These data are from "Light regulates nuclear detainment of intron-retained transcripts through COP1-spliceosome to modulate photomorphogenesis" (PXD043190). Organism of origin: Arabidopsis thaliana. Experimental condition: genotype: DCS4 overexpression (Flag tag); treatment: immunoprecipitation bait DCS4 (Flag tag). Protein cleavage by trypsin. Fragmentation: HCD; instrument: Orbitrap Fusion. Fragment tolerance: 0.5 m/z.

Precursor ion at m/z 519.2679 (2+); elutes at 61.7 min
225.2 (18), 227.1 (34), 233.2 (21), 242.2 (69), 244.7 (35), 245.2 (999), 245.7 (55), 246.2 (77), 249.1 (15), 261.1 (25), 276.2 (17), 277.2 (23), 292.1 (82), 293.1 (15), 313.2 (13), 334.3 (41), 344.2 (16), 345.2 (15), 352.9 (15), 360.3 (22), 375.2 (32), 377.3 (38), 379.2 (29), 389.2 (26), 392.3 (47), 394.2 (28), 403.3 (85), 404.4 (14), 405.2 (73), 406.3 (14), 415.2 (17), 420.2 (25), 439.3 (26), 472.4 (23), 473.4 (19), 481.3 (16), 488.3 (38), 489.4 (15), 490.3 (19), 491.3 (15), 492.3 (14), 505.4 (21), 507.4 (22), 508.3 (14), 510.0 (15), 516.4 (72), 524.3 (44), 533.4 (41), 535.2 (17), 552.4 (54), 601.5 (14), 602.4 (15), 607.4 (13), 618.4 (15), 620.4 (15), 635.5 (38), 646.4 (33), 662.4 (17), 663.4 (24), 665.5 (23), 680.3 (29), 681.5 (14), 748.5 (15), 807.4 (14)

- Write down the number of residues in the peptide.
  It has 9 residues.

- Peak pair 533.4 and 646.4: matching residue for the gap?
  Peak-to-peak difference 113.0; matches leucine or isoleucine (L/I), residue mass 113.1.

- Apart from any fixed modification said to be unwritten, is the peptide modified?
  No, none.

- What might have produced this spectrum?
  1. LQAGYLFPE (almost certain)

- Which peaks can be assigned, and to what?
  245.2	y2+
392.3	y3+
242.2	b2+
533.4	b5+
646.4	b6+
227.1	y2-H2O+
516.4	b5-NH3+

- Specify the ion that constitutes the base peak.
  m/z 245.2: y2+, the last 2 residues (PE), charge 1+.

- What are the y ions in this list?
  y2 and y3.

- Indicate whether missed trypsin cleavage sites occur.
  No.